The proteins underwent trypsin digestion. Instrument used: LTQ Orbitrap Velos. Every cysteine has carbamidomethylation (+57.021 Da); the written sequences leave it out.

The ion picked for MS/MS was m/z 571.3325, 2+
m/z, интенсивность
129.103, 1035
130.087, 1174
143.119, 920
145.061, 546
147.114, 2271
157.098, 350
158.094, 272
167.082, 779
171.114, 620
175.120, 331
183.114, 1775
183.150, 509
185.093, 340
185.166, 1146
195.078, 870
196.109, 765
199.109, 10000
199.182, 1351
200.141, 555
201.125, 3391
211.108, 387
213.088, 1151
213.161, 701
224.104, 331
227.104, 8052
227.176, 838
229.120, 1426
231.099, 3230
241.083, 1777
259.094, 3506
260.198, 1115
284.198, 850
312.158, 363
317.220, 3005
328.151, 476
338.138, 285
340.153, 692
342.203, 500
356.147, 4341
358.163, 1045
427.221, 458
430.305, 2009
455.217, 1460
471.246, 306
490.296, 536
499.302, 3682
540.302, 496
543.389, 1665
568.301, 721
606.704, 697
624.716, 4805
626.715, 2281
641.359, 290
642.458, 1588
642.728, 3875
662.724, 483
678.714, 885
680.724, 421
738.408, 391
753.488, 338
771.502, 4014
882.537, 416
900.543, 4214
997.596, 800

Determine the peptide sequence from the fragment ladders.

Precursor record: m/z 571.3325 | charge 2+ | neutral mass 1140.650 Da.

Start at 19.018 (water plus a proton) and follow the y series from the C-terminus:
y1 147.114: +128.096 = K
y2 260.198: +113.084 = L/I
y3 317.220: +57.022 = G
y4 430.305: +113.085 = L/I
y5 543.389: +113.084 = L/I
y6 642.458: +99.069 = V
y7 771.502: +129.044 = E
y8 900.543: +129.041 = E
y9 997.596: +97.053 = P
Delta mass, final y ion to intact peptide (MH+): 144.06 = possibly G + S (order not shown)

What the steps support is {144.06}PEEVLLGLK; they leave the rest open. Leu and Ile weigh the same, so both are written L.

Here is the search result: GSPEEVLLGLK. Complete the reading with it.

The gap of 144.06 is GS, calculated 144.053.
Whole peptide: calculated 1140.639 Da, measured 1140.650.

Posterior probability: 0.99
Assigned peaks: y1 = 147.114; y2 = 260.198; y3 = 317.220; y4 = 430.305; y5 = 543.389; y6 = 642.458; y7 = 771.502; y8 = 900.543; y9 = 997.596; y9 2+ = 499.302; b2 = 145.061; y1-H2O = 129.103; y1-NH3 = 130.087; y7-H2O = 753.488; y8-H2O = 882.537; y9-H2O 2+ = 490.296; b3-H2O = 224.104; int(LLG) = 284.198; int(PEE-H2O) = 338.138; int(EEV-H2O) = 340.153; int(EVL) = 342.203; int(PEE) = 356.147; int(EEV) = 358.163; int(PEEV) = 455.217; int(EEVL) = 471.246; int(PEEVL) = 568.301